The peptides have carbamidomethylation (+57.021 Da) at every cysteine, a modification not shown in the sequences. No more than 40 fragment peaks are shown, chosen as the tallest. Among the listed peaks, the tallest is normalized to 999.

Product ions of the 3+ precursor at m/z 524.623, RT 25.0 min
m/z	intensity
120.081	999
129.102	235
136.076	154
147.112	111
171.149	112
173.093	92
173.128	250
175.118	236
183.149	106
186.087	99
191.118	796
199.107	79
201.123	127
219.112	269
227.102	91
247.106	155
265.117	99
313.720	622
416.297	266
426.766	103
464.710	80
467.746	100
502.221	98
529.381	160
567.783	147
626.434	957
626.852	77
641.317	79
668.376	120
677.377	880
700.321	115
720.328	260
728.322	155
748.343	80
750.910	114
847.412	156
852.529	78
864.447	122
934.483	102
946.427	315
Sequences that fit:
- AFTERDPEPIIKR - 0.50
- AFTERDPEPILKR - 0.50
The sequence fits with Ile and with Leu.
Annotation, assuming the first:
  120.081 imm F
  175.118 y1
  191.118 a2
  199.107 internal PE-CO
  219.112 b2
  227.102 internal PE
  313.720 y5^2
  416.297 y3
  426.766 y7^2
  464.710 b8-H2O^2
  502.221 internal TERD
  529.381 y4
  626.434 y5
  626.852 y10^2
  668.376 y11-H2O^2
  677.377 y11^2
  720.328 b6
  750.910 y12^2
  852.529 y7
  946.427 b8

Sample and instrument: The digestion used trypsin.